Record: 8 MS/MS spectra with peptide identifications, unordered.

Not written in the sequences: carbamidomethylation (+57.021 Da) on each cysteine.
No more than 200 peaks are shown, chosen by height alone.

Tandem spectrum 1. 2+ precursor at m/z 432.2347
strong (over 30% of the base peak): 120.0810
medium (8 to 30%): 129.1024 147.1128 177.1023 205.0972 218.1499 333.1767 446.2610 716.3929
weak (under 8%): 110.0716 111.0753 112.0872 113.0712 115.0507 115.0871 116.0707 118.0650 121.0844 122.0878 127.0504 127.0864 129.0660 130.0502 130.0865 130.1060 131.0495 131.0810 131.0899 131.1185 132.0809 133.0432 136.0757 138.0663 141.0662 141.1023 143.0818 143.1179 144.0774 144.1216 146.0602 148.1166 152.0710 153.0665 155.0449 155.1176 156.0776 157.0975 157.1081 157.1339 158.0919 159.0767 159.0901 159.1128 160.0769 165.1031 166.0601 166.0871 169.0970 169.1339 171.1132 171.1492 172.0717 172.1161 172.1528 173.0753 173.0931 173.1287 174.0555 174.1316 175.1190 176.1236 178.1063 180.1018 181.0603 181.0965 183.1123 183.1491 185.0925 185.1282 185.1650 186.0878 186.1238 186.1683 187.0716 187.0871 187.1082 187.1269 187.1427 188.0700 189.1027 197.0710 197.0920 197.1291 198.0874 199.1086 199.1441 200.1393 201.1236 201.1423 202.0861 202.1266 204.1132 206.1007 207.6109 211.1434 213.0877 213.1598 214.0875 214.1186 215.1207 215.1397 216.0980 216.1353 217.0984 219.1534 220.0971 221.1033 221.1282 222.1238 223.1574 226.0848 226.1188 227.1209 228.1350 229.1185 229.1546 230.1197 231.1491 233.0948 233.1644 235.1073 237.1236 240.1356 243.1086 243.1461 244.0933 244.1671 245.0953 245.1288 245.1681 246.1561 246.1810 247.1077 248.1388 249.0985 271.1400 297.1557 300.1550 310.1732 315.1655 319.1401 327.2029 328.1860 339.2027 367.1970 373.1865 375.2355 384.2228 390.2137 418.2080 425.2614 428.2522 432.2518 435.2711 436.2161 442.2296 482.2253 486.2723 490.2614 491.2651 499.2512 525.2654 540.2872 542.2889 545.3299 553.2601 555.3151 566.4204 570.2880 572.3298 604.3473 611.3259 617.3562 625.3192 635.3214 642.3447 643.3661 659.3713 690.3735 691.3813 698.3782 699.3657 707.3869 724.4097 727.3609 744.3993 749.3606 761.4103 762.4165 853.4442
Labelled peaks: 147.1128 is y1, 218.1499 is y2, 333.1767 is y3, 446.2610 is y4, 545.3299 is y5, 659.3713 is y6, 716.3929 is y7, 205.0972 is b2, 319.1401 is b3, 418.2080 is b4, 129.1024 is y1-H2O, 130.0865 is y1-NH3, 200.1393 is y2-H2O, 201.1236 is y2-NH3, 315.1655 is y3-H2O, 428.2522 is y4-H2O, 642.3447 is y6-NH3, 698.3782 is y7-H2O, 699.3657 is y7-NH3, 187.0871 is b2-H2O, 177.1023 is a2, 390.2137 is a4, 144.0774 is internal GN-CO, 159.0767 is internal DA-CO, 172.0717 is internal GN, 185.1650 is internal VL-CO, 186.1238 is internal NV-CO, 187.0716 is internal DA, 213.1598 is internal VL, 214.1186 is internal NV, 229.1185 is internal LD, 271.1400 is internal GNV, 300.1550 is internal LDA, 327.2029 is internal NVL, 328.1860 is internal VLD, 384.2228 is internal GNVL, 442.2296 is internal NVLD, 120.0810 is imm(F), 121.0844 is imm(F)+i, 122.0878 is imm(F)+2i, 130.1060 is y1-H2O+i, 148.1166 is y1+i, 173.0753 is internal GN+i, 178.1063 is a2+i, 186.1683 is internal VL-CO+i, 201.1423 is y2-H2O+i, 202.1266 is y2-NH3+i, 206.1007 is b2+i, 215.1207 is internal NV+i, 219.1534 is y2+i, 230.1197 is internal LD+i
Best hit: FGNVLDAK
Posterior probability: 99%
Close rivals: none close
Intensity explained: 73% | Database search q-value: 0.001 | Taxon: Spodoptera frugiperda

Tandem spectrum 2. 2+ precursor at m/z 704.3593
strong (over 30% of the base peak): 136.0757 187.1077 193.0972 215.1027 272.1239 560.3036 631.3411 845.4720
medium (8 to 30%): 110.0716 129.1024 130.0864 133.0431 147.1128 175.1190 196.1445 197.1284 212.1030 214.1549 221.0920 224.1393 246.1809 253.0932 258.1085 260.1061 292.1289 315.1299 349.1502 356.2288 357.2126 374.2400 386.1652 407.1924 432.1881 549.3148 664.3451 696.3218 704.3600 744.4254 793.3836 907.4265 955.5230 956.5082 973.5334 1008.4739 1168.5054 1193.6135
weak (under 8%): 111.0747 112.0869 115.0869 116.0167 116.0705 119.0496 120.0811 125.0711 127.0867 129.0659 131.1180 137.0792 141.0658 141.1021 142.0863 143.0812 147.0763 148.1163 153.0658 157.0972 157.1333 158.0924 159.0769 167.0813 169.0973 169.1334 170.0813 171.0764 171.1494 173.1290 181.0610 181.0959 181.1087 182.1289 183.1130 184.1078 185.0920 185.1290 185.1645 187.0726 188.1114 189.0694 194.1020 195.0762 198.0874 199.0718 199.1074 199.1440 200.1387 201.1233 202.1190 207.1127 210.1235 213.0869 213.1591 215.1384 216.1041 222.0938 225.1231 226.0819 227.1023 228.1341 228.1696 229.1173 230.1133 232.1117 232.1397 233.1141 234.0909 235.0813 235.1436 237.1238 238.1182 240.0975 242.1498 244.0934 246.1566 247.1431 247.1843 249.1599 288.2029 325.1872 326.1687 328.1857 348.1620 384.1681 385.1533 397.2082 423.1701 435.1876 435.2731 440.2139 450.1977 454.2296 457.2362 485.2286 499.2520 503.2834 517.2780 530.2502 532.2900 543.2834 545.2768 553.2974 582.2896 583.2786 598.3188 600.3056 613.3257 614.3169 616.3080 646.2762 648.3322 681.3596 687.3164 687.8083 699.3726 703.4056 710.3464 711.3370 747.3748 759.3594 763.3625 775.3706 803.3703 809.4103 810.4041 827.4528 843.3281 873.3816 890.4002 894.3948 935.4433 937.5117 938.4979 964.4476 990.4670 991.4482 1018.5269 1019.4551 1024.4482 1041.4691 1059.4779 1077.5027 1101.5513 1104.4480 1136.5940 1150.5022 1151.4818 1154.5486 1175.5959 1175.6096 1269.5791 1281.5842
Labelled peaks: 147.1128 is y1, 246.1809 is y2, 374.2400 is y3, 503.2834 is y4, 560.3036 is y5, 631.3411 is y6, 744.4254 is y7, 845.4720 is y8, 973.5334 is y9, 1136.5940 is y10, 1193.6135 is y11, 215.1027 is b2, 272.1239 is b3, 435.1876 is b4, 129.1024 is y1-H2O, 130.0864 is y1-NH3, 228.1696 is y2-H2O, 356.2288 is y3-H2O, 357.2126 is y3-NH3, 613.3257 is y6-H2O, 614.3169 is y6-NH3, 955.5230 is y9-H2O, 956.5082 is y9-NH3, 1175.5959 is y11-H2O, 187.1077 is a2, 407.1924 is a4, 704.3600 is prec^2, 129.0659 is internal AG, 157.0972 is internal VG, 157.1333 is internal IA-CO, 159.0769 is internal GE-CO, 185.1290 is internal IA, 187.0726 is internal GE, 193.0972 is internal GY-CO, 197.1284 is internal TI-H2O, 200.1387 is internal QV-CO, 202.1190 is internal QT-CO, 212.1030 is internal QT-H2O, 215.1384 is internal TI, 221.0920 is internal GY, 228.1341 is internal QV, 230.1133 is internal QT, 240.0975 is internal EQ-H2O, 242.1498 is internal IAG, 258.1085 is internal EQ, 292.1289 is internal YQ, 315.1299 is internal GEQ, 349.1502 is internal GYQ, 386.1652 is internal AGEQ, 450.1977 is internal GYQT, 136.0757 is imm(Y), 137.0792 is imm(Y)+i, 148.1163 is y1+i, 188.1114 is a2+i, 194.1020 is internal GY-CO+i, 216.1041 is b2+i, 222.0938 is internal GY+i, 247.1843 is y2+i
Best hit: DVGYQTIAGEQVK
Posterior probability: 99%
Close rivals: none close
Intensity explained: 61% | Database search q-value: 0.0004

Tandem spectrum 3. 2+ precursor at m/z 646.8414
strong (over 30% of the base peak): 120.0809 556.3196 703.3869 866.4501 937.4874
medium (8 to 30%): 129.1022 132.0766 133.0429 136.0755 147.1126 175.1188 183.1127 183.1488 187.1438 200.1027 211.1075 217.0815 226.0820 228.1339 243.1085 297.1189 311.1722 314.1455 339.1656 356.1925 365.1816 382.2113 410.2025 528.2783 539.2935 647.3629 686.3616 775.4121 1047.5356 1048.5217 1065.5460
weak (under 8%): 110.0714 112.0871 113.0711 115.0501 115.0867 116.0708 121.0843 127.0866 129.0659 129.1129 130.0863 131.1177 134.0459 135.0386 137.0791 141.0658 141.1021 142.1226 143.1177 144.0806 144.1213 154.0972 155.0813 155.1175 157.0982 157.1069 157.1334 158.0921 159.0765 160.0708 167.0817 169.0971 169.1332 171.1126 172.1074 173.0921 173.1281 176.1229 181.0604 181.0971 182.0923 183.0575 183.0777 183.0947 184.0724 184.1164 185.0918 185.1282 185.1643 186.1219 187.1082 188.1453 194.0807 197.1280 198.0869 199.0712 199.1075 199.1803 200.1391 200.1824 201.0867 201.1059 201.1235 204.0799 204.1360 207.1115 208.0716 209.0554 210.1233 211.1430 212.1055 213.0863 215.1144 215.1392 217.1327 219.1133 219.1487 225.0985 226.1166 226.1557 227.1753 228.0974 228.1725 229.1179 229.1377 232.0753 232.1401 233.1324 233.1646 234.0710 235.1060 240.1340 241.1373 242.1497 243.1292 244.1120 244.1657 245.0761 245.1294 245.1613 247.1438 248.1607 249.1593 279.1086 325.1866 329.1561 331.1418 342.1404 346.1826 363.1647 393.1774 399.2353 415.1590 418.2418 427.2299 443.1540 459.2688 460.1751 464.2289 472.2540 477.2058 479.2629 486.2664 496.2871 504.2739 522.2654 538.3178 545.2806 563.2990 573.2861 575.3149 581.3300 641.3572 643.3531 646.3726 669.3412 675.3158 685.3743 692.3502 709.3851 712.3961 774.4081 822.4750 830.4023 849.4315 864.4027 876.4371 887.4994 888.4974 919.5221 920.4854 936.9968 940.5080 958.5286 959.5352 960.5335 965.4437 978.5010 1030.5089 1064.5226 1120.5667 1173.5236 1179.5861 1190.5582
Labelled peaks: 175.1188 is y1, 232.1401 is y2, 346.1826 is y3, 459.2688 is y4, 556.3196 is y5, 703.3869 is y6, 866.4501 is y7, 937.4874 is y8, 1065.5460 is y9, 1179.5861 is y10, 228.1339 is b2, 356.1925 is b3, 427.2299 is b4, 157.1069 is y1-H2O, 158.0921 is y1-NH3, 215.1144 is y2-NH3, 329.1561 is y3-NH3, 539.2935 is y5-NH3, 686.3616 is y6-NH3, 849.4315 is y7-NH3, 1048.5217 is y9-NH3, 210.1233 is b2-H2O, 211.1075 is b2-NH3, 339.1656 is b3-NH3, 410.2025 is b4-NH3, 200.1391 is a2, 399.2353 is a4, 172.1074 is internal QA-CO, 183.1488 is internal PL-CO, 200.1027 is internal QA, 207.1115 is internal AY-CO, 211.1430 is internal PL, 217.1327 is internal FP-CO, 235.1060 is internal AY, 243.1085 is internal NQ, 245.1294 is internal FP, 314.1455 is internal NQA, 325.1866 is internal PLN, 363.1647 is internal QAY, 472.2540 is internal FPLN, 477.2058 is internal NQAY, 112.0871 is imm(R-NH3), 120.0809 is imm(F), 129.1129 is imm(R), 136.0755 is imm(Y), 121.0843 is imm(F)+i, 137.0791 is imm(Y)+i, 176.1229 is y1+i, 229.1377 is b2+i, 244.1120 is internal NQ+i
Best hit: LNQAYFPLNGR
Posterior probability: 99%
Close rivals: none close
Intensity explained: 60% | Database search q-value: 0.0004

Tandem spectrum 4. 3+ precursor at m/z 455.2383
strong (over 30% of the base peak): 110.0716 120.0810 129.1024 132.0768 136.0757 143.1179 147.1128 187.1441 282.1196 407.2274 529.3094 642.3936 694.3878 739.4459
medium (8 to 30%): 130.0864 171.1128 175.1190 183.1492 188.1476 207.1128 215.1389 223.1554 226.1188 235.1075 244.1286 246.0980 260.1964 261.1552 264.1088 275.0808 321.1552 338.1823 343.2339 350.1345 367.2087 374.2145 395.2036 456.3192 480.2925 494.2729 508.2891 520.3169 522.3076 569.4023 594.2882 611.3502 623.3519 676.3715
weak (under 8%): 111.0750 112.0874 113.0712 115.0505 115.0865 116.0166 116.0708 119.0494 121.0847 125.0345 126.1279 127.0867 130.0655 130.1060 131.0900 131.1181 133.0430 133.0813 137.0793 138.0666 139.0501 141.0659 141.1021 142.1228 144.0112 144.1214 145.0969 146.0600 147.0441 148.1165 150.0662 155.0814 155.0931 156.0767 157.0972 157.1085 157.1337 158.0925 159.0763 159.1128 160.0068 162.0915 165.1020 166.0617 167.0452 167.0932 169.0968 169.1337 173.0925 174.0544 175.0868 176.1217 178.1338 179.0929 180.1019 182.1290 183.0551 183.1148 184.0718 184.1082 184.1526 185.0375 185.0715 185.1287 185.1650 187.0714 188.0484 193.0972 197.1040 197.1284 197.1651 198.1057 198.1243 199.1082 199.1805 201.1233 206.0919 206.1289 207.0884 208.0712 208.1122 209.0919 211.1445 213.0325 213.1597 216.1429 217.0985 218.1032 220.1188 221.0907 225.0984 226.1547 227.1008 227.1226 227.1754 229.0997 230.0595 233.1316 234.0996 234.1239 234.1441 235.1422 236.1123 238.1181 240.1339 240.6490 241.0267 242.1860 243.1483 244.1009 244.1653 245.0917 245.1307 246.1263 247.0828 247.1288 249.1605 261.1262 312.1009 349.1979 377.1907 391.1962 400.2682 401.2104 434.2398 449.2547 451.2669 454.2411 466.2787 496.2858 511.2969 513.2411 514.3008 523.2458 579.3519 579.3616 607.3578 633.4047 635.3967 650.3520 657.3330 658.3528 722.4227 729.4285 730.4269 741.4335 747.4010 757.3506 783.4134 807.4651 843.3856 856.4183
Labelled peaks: 147.1128 is y1, 261.1552 is y2, 523.2458 is y4, 594.2882 is y5, 757.3506 is y6, 856.4183 is y7, 171.1128 is b2, 395.2036 is b4, 508.2891 is b5, 607.3578 is b6, 129.1024 is y1-H2O, 130.0864 is y1-NH3, 244.1286 is y2-NH3, 391.1962 is y3-NH3, 240.1339 is b3-H2O, 377.1907 is b4-H2O, 143.1179 is a2, 367.2087 is a4, 480.2925 is a5, 579.3616 is a6, 264.1088 is internal GSH-H2O, 282.1196 is internal GSH, 338.1823 is internal SHI, 350.1345 is internal YAD, 110.0716 is imm(H), 120.0810 is imm(F), 136.0757 is imm(Y), 111.0750 is imm(H)+i, 121.0847 is imm(F)+i, 130.1060 is y1-H2O+i, 131.0900 is y1-NH3+i, 137.0793 is imm(Y)+i, 144.1214 is a2+i, 148.1165 is y1+i, 245.1307 is y2-NH3+i
Best hit: LGSHIVYADFNK
Posterior probability: 99%
Close rivals: none close
Intensity explained: 35% | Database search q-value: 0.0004

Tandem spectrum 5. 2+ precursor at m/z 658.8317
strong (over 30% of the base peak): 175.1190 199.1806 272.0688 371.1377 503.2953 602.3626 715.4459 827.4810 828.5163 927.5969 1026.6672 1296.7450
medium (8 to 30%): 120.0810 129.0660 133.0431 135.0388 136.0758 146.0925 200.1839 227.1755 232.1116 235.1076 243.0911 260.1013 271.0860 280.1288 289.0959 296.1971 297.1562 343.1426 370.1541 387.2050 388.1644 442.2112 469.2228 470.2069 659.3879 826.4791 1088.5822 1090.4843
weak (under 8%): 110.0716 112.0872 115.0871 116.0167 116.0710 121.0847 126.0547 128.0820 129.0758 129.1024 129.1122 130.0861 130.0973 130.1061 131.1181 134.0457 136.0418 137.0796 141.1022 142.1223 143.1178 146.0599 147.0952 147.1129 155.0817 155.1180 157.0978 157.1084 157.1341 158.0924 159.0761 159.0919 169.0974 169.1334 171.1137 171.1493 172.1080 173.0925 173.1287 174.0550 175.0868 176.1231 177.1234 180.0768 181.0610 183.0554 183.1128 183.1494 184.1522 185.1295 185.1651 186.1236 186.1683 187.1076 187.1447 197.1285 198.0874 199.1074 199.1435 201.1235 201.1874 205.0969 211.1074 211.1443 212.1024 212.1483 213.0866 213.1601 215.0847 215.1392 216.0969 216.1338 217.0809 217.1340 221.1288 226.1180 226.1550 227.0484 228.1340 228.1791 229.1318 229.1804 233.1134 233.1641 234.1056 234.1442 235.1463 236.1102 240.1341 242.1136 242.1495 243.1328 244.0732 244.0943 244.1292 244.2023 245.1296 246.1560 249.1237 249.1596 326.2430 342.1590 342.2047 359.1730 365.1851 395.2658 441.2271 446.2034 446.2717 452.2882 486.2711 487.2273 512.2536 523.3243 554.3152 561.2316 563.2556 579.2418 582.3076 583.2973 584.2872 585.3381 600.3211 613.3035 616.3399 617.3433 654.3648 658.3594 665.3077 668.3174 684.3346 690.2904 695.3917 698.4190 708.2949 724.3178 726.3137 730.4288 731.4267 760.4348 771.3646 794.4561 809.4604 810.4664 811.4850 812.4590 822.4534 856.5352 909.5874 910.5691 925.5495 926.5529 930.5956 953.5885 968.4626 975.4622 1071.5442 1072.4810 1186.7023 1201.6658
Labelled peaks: 147.1129 is y1, 234.1442 is y2, 365.1851 is y3, 512.2536 is y4, 613.3035 is y5, 684.3346 is y6, 771.3646 is y7, 975.4622 is y9, 1090.4843 is y10, 227.1755 is b2, 342.2047 is b3, 129.1024 is y1-H2O, 130.0861 is y1-NH3, 216.1338 is y2-H2O, 1072.4810 is y10-H2O, 199.1806 is a2, 120.0810 is imm(F), 121.0847 is imm(F)+i, 200.1839 is a2+i, 201.1874 is a2+2i, 228.1791 is b2+i, 229.1804 is b2+2i, 235.1463 is y2+i
Best hit: LIDFGSATFMSK
Posterior probability: 90%
Close rivals: none close
Intensity explained: 14% | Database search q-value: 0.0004

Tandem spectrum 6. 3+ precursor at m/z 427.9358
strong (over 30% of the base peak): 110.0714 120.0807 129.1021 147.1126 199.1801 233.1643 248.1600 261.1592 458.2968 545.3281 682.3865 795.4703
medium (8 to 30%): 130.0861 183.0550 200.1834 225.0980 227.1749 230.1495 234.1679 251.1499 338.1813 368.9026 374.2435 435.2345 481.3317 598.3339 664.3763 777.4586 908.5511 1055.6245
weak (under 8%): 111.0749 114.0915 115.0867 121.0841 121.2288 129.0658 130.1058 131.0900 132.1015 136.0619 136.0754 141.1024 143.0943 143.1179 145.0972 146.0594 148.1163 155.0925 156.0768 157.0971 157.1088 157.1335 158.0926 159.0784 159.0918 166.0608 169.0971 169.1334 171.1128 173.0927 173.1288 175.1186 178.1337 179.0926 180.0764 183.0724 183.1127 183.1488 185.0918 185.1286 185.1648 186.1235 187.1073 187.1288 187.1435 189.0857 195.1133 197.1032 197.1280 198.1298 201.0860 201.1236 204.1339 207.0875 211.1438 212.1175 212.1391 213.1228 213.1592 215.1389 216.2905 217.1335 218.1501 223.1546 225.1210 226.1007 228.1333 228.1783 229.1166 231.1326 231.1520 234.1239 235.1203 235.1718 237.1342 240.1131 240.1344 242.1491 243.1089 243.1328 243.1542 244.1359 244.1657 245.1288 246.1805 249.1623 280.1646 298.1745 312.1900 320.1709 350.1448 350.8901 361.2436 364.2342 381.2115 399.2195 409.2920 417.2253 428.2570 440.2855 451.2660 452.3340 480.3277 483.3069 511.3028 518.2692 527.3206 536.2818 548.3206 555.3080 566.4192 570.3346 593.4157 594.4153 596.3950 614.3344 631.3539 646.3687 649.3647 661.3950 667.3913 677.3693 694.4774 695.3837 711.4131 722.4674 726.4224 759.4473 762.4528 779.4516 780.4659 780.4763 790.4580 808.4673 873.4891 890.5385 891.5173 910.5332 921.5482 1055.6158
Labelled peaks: 147.1126 is y1, 248.1600 is y2, 361.2436 is y3, 458.2968 is y4, 545.3281 is y5, 682.3865 is y6, 795.4703 is y7, 908.5511 is y8, 1055.6245 is y9, 227.1749 is b2, 374.2435 is b3, 921.5482 is b8, 129.1021 is y1-H2O, 130.0861 is y1-NH3, 230.1495 is y2-H2O, 231.1326 is y2-NH3, 440.2855 is y4-H2O, 527.3206 is y5-H2O, 664.3763 is y6-H2O, 777.4586 is y7-H2O, 890.5385 is y8-H2O, 199.1801 is a2, 157.0971 is internal SP-CO, 183.1488 is internal PI-CO, 185.0918 is internal SP, 187.1435 is internal IT-CO, 197.1032 is internal HS-CO, 197.1280 is internal IT-H2O, 207.0875 is internal HS-H2O, 211.1438 is internal PI, 215.1389 is internal IT, 223.1546 is internal LH-CO, 225.0980 is internal HS, 233.1643 is internal IF-CO, 251.1499 is internal LH, 261.1592 is internal IF, 280.1646 is internal SPI-H2O, 298.1745 is internal SPI, 312.1900 is internal PIT, 320.1709 is internal LHS-H2O, 338.1813 is internal LHS, 364.2342 is internal LLH, 399.2195 is internal SPIT, 435.2345 is internal LHSP, 451.2660 is internal LLHS, 511.3028 is internal FLLH, 110.0714 is imm(H), 120.0807 is imm(F), 111.0749 is imm(H)+i, 121.0841 is imm(F)+i, 130.1058 is y1-H2O+i, 131.0900 is y1-NH3+i, 148.1163 is y1+i, 198.1298 is internal IT-H2O+i, 200.1834 is a2+i, 226.1007 is internal HS+i, 228.1783 is b2+i, 231.1520 is y2-H2O+i, 234.1679 is internal IF-CO+i, 235.1718 is internal IF-CO+2i, 249.1623 is y2+i
Best hit: IIFLLHSPITK
Posterior probability: 99%
Close rivals: none close
Intensity explained: 81% | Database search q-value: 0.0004

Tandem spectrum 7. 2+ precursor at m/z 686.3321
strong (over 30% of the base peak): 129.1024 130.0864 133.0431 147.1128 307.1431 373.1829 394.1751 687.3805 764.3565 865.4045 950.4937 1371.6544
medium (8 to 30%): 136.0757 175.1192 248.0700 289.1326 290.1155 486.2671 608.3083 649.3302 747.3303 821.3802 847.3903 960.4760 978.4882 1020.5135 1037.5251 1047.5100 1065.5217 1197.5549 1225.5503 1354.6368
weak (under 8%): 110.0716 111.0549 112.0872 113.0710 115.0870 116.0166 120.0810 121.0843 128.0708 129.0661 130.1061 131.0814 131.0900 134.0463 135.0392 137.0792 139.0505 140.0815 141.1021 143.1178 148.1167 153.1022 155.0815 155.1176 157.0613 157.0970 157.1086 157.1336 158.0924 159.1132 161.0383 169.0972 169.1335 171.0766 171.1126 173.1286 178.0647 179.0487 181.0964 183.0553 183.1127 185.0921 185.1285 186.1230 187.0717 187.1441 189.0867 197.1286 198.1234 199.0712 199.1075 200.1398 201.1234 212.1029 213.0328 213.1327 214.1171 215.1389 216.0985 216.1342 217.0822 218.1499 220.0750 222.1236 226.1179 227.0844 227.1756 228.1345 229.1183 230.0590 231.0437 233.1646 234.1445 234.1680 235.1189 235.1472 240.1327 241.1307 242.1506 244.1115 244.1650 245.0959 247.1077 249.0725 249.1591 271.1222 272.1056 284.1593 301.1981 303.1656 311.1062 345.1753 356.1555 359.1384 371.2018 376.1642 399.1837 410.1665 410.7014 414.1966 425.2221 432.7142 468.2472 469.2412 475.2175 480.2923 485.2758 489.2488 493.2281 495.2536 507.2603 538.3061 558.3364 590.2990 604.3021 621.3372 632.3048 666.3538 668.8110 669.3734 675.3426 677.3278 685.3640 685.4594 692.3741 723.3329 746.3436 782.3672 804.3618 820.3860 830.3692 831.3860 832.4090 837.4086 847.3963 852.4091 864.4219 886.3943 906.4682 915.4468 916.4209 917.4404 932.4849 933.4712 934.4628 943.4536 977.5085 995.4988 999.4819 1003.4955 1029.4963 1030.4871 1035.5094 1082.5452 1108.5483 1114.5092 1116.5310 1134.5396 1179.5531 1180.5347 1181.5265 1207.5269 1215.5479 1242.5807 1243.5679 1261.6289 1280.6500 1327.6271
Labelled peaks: 147.1128 is y1, 307.1431 is y2, 394.1751 is y3, 507.2603 is y4, 608.3083 is y5, 723.3329 is y6, 886.3943 is y7, 999.4819 is y8, 1114.5092 is y9, 1215.5479 is y10, 373.1829 is b3, 486.2671 is b4, 649.3302 is b5, 764.3565 is b6, 865.4045 is b7, 978.4882 is b8, 1065.5217 is b9, 1225.5503 is b10, 129.1024 is y1-H2O, 130.0864 is y1-NH3, 289.1326 is y2-H2O, 290.1155 is y2-NH3, 376.1642 is y3-H2O, 489.2488 is y4-H2O, 590.2990 is y5-H2O, 1197.5549 is y10-H2O, 241.1307 is b2-NH3, 356.1555 is b3-NH3, 469.2412 is b4-NH3, 632.3048 is b5-NH3, 746.3436 is b6-H2O, 747.3303 is b6-NH3, 847.3963 is b7-H2O, 960.4760 is b8-H2O, 1047.5100 is b9-H2O, 621.3372 is a5, 837.4086 is a7, 950.4937 is a8, 1037.5251 is a9, 677.3278 is prec-H2O^2, 1371.6544 is prec, 173.1286 is internal IS-CO, 183.1127 is internal IS-H2O, 187.1441 is internal TI-CO, 189.0867 is internal TD-CO, 197.1286 is internal TI-H2O, 199.0712 is internal TD-H2O, 201.1234 is internal IS, 215.1389 is internal TI, 217.0822 is internal TD, 220.0750 is internal SC-CO, 229.1183 is internal DL, 230.0590 is internal SC-H2O, 248.0700 is internal SC, 493.2281 is internal TDLY, 112.0872 is imm(R-NH3), 133.0431 is imm(C(cam)), 136.0757 is imm(Y), 130.1061 is y1-H2O+i, 131.0900 is y1-NH3+i, 134.0463 is imm(C(cam))+i, 137.0792 is imm(Y)+i, 148.1167 is y1+i, 249.0725 is internal SC+i
Best hit: RTDLYDTISCK
Posterior probability: 99%
Close rivals: none close
Intensity explained: 73% | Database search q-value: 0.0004 | Taxon: Spodoptera frugiperda

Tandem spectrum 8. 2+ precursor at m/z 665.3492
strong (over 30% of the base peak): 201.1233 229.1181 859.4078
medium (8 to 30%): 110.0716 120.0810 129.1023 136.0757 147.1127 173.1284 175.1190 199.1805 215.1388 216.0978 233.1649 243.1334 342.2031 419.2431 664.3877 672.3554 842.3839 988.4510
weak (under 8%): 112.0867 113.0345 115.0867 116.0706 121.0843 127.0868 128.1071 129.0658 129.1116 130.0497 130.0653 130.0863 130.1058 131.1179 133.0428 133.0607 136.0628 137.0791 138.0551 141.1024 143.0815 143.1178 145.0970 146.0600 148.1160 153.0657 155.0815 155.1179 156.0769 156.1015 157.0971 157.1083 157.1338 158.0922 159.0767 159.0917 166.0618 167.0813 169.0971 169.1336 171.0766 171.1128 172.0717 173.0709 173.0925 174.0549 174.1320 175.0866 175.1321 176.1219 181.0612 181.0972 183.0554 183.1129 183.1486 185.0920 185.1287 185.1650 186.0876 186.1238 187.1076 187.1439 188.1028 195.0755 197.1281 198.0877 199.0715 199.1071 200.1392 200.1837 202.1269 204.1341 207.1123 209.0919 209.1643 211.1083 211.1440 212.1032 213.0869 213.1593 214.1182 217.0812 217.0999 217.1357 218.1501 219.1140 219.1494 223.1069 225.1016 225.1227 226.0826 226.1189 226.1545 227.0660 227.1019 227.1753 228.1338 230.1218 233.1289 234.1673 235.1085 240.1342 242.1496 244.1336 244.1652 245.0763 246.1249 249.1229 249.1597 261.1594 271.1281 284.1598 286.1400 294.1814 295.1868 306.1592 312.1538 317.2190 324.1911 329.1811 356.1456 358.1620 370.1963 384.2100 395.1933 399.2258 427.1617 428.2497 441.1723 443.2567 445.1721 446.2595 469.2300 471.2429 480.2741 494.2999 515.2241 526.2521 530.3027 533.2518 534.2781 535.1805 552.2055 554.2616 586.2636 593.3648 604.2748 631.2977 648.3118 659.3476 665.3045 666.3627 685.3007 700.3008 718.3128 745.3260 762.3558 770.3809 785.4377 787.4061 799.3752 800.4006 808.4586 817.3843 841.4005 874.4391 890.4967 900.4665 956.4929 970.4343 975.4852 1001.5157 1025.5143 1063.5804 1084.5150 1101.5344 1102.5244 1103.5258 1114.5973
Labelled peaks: 147.1127 is y1, 204.1341 is y2, 317.2190 is y3, 446.2595 is y4, 672.3554 is y6, 785.4377 is y7, 900.4665 is y8, 1001.5157 is y9, 1114.5973 is y10, 216.0978 is b2, 329.1811 is b3, 129.1023 is y1-H2O, 130.0863 is y1-NH3, 186.1238 is y2-H2O, 187.1076 is y2-NH3, 428.2497 is y4-H2O, 198.0877 is b2-H2O, 199.0715 is b2-NH3, 312.1538 is b3-NH3, 188.1028 is a2, 148.1160 is y1+i, 217.0999 is b2+i
Best hit: TNLTDIPEELGK
Posterior probability: 90%
Close rivals: none close
Intensity explained: 13% | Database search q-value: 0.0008

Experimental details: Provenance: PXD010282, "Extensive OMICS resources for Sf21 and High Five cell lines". The study covers Spodoptera frugiperda and Trichoplusia ni. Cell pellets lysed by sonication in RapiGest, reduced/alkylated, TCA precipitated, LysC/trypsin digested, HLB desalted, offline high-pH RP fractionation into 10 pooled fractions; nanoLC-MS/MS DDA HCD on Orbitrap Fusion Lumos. Digested with trypsin. Fragment m/z values are singly charged equivalents where a charge could be assigned, and as recorded otherwise.